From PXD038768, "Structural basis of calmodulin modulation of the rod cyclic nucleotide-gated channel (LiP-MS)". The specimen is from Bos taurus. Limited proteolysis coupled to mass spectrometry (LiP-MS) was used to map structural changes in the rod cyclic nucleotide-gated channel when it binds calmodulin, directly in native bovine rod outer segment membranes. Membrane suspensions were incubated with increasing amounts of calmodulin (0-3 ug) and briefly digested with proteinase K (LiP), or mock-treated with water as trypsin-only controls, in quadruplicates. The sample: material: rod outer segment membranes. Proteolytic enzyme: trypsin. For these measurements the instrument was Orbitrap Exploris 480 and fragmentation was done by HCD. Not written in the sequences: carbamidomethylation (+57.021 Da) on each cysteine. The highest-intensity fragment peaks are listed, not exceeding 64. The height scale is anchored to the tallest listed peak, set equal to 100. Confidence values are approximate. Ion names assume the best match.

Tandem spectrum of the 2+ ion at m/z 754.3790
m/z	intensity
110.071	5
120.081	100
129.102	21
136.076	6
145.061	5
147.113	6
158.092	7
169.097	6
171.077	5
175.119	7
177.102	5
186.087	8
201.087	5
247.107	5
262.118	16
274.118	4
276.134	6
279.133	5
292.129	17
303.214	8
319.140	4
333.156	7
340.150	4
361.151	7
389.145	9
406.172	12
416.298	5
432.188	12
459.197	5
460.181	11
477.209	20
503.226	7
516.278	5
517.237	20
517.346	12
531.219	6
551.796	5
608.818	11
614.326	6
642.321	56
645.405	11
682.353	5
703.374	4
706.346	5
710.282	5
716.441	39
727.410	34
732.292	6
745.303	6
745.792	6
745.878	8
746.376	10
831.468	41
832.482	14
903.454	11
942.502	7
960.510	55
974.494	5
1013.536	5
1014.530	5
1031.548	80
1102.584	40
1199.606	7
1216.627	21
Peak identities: {"y1": 147.113, "y2": 303.214, "y3": 416.298, "y4": 517.346, "y5": 645.405, "y6": 716.441, "y7": 831.468, "y8": 960.510, "y9": 1031.548, "y9^2": 516.278, "y10": 1102.584, "y10^2": 551.796, "y11": 1216.627, "y11^2": 608.818, "y12^2": 682.353, "b2": 145.061, "b3": 292.129, "b4": 406.172, "b5": 477.209, "y1-H2O": 129.102, "y8-H2O": 942.502, "y9-H2O": 1013.536, "y9-NH3": 1014.530, "y11-NH3": 1199.606, "b3-H2O": 274.118, "b4-NH3": 389.145, "b5-H2O": 459.197, "b5-NH3": 460.181, "b6-NH3": 531.219, "internal NA-CO": 158.092, "internal NA": 186.087, "internal AE": 201.087, "internal FN": 262.118, "internal GFN": 319.140, "internal FNA": 333.156, "imm(F)": 120.081}
Candidate: SGFNAAEDAQTLRK
P(correct): 0.99
PTMs: none | Backbone bonds with an ion: 12 of 13 | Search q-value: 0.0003